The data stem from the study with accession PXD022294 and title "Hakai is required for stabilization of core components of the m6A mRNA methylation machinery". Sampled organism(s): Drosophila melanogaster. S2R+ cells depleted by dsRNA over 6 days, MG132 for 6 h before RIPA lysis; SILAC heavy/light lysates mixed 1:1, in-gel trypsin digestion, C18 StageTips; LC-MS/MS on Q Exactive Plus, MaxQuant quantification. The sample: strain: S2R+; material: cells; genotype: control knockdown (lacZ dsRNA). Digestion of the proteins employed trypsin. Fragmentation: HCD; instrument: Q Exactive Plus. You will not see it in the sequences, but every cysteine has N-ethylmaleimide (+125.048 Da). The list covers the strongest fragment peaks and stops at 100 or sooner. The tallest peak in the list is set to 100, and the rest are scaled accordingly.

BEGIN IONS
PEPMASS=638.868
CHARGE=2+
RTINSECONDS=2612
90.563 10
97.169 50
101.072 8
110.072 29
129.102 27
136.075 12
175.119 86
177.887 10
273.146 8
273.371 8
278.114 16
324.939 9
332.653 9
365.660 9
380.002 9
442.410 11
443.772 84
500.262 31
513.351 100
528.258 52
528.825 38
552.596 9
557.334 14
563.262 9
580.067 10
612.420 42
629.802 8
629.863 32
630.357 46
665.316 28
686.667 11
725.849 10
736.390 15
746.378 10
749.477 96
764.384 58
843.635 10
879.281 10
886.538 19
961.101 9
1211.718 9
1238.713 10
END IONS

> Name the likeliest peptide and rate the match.
YGGLHHVPLKR
Chance of being right: 0.99

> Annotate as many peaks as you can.
110.07 imm H
136.08 imm Y
175.12 y1
278.11 b3
443.77 y7++
500.26 a5
513.35 y4
528.26 b5
528.83 y9++
557.33 y10++
612.42 y5
629.86 precursor-H2O++
630.36 precursor-NH3++
665.32 b6
736.39 a7
746.38 b7-H2O
749.48 y6
764.38 b7
886.54 y7

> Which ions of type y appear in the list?
y1, y4, y5, y6, y7, y9 and y10.